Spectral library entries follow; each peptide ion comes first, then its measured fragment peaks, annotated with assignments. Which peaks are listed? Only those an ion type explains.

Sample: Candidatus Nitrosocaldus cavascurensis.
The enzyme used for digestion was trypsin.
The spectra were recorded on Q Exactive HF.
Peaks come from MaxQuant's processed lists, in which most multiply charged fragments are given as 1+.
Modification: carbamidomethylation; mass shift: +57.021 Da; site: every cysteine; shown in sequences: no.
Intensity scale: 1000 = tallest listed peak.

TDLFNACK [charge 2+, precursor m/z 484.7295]
74.061; 248 = a1 | 84.081; 118 = immonium K-NH3 | 86.097; 1000 = immonium L/I | 120.081; 91 = immonium F | 129.102; 137 = y1-H2O | 130.086; 78 = y1-NH3 | 133.043; 44 = immonium C(cam) | 147.113; 153 = y1 | 189.087; 192 = a2 | 201.123; 110 = int DL-CO |
217.082; 299 = b2 | 229.118; 37 = int DL | 307.143; 151 = y2 | 330.165; 54 = b3 | 333.155; 49 = int FNA | 378.180; 116 = y3 | 492.223; 198 = y4 | 639.291; 269 = y5 | 752.376; 227 = y6 | 867.407; 55 = y7
How sure: near certain, 99%

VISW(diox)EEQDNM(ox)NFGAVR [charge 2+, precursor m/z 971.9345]
175.119; 453 = y1 | 185.165; 1000 = a2 | 201.123; 65 = int IS | 213.160; 431 = b2 | 241.082; 67 = int EE-H2O | 259.093; 75 = int EE | 274.187; 298 = y2 | 278.114; 95 = int SW(diox)-CO | 282.181; 45 = b3-H2O | 300.192; 79 = b3 |
306.108; 427 = int SW(diox) | 345.224; 138 = y3 | 348.119; 79 = int W(diox)E | 402.245; 744 = y4 | 435.151; 430 = int SW(diox)E | 477.160; 48 = int W(diox)EE | 500.247; 61 = b4-H2O | 518.260; 85 = b4 | 548.238; 59 = int ISW(diox)E | 549.314; 418 = y5 |
564.196; 93 = int SW(diox)EE | 647.304; 56 = b5 | 663.357; 404 = y6 | 746.396; 56 = y7-CH4SO | 810.389; 239 = y7 | 860.438; 293 = y8-CH4SO | 924.433; 375 = y8 | 975.461; 396 = y9-CH4SO | 1021.455; 52 = y9-H2O | 1022.443; 82 = y9-NH3 |
1039.459; 553 = y9 | 1103.523; 329 = y10-CH4SO | 1150.493; 96 = y10-NH3 | 1167.522; 485 = y10 | 1232.560; 366 = y11-CH4SO | 1296.560; 445 = y11 | 1361.605; 203 = y12-CH4SO | 1408.584; 71 = y12-NH3 | 1425.600; 211 = y12 | 1666.714; 539 = y14-CH4SO |
1730.694; 417 = y14
How sure: very likely, 90%

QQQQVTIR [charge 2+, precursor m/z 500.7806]
72.081; 110 = immonium V | 74.061; 100 = immonium T | 84.045; 130 = immonium Q-NH3 | 86.097; 401 = immonium L/I | 101.071; 183 = a1 | 112.087; 55 = immonium R-NH3 | 158.093; 45 = y1-NH3 | 175.119; 422 = y1 | 239.114; 127 = b2-H2O | 240.098; 258 = b2-NH3 |
257.124; 105 = b2 | 288.203; 77 = y2 | 363.717; 75 = y6-H2O^2 | 368.156; 100 = b3-NH3 | 385.185; 40 = b3 | 389.250; 462 = y3 | 427.743; 51 = y7-H2O^2 | 488.319; 233 = y4 | 599.354; 58 = y5-NH3 | 616.377; 303 = y5 |
727.406; 128 = y6-NH3 | 744.435; 421 = y6 | 1000.556; 1000 = precursor
How sure: near certain, 99%

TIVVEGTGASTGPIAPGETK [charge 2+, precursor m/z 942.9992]
171.149; 55 = int VV-CO | 187.144; 157 = a2 | 199.144; 41 = int VV | 215.139; 337 = b2 | 248.160; 67 = y2 | 284.124; 25 = int PGE | 314.207; 343 = b3 | 328.185; 24 = int VVE | 385.172; 28 = int PGET | 413.275; 87 = b4 |
434.225; 26 = y4 | 513.267; 51 = y5-H2O | 524.309; 38 = b5-H2O | 531.277; 1000 = y5 | 584.302; 31 = y6-H2O | 602.313; 292 = y6 | 682.377; 26 = b7-H2O | 700.390; 31 = b7 | 810.437; 35 = b9-H2O | 812.450; 120 = y8 |
869.471; 197 = y9 | 897.461; 27 = b10-H2O | 970.520; 131 = y10 | 1057.553; 171 = y11 | 1128.590; 86 = y12 | 1185.609; 241 = y13 | 1286.663; 65 = y14 | 1325.664; 36 = y15-H2O | 1343.678; 289 = y15 | 1454.705; 53 = y16-H2O |
1472.720; 191 = y16 | 1571.789; 49 = y17
How sure: near certain, 99%

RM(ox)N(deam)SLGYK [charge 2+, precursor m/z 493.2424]
84.081; 262 = immonium K-NH3 | 86.097; 231 = immonium L/I | 129.102; 451 = y1-H2O | 130.086; 271 = y1-NH3 | 136.076; 401 = immonium Y | 147.113; 401 = y1 | 292.167; 39 = y2-H2O | 310.175; 109 = y2 | 355.173; 52 = b3-CH4SO | 367.197; 109 = y3 |
419.172; 41 = b3 | 484.235; 38 = precursor-H2O^2 | 567.314; 67 = y5 | 612.310; 195 = b6-CH4SO | 619.288; 33 = b5 | 676.309; 284 = b6 | 775.374; 171 = b7-CH4SO | 811.378; 43 = a7 | 839.371; 56 = b7 | 985.479; 1000 = precursor
How sure: near certain, 99%